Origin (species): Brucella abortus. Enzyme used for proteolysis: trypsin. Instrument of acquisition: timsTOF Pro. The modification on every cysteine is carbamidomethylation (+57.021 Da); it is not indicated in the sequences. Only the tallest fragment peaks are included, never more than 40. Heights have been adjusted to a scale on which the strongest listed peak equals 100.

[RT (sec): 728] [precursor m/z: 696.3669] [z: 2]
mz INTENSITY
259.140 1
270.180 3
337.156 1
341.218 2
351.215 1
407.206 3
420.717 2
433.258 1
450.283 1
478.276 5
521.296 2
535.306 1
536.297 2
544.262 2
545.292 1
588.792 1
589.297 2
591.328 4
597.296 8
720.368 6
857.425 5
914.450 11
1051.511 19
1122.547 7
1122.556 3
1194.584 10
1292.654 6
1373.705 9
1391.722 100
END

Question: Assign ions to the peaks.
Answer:
1391.722	prec
1051.511	y9
914.450	y8
597.296	y11^2+
1122.547	y10
1292.654	y12
720.368	y6
857.425	y7
478.276	b5
591.328	y5
407.206	y3
270.180	b3
341.218	b4
450.283	a5
259.140	y2-NH3

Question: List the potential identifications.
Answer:
* VVAAHGHEAIMTR (99%)